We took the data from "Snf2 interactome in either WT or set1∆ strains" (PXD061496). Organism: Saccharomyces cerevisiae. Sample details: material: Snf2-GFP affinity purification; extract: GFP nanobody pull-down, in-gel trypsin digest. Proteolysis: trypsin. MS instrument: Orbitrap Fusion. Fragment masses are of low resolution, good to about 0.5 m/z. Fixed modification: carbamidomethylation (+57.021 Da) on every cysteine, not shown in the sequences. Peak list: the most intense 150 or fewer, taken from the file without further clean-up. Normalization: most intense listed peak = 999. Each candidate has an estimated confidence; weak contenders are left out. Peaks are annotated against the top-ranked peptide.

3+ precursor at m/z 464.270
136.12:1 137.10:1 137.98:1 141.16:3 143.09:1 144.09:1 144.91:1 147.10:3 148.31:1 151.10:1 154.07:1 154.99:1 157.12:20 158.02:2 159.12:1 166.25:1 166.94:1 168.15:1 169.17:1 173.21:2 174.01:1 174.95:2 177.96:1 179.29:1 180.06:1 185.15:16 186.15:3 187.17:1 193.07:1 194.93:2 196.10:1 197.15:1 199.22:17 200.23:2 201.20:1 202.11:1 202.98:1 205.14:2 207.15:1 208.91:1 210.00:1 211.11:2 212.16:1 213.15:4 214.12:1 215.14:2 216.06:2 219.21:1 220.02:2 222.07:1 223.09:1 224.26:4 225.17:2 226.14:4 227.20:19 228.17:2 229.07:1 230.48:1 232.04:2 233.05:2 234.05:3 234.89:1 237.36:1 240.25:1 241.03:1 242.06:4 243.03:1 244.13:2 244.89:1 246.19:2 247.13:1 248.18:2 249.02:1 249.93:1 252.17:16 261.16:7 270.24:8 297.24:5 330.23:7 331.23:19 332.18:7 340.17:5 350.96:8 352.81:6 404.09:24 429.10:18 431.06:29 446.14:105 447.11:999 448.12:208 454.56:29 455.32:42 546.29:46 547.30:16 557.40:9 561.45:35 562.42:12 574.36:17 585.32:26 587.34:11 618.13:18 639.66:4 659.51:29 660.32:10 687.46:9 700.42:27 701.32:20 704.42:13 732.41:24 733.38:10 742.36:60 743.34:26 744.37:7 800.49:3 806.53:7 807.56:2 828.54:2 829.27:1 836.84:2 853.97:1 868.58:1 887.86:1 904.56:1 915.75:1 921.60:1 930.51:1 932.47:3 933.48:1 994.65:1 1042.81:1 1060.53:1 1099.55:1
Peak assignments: y5 at 546.29 | y6 at 659.51 | y7++ at 404.09 | y10++ at 561.45 | b5 at 585.32 | b6 at 732.41 | b4-NH3 at 455.32 | y5 iso1 at 547.30 | y6 iso1 at 660.32 | b6 iso1 at 733.38
Proposed sequence: [Formyl]-KLSDIFLSKPSK
Estimated confidence: doubtful
Measured neutral mass: 1389.788 Da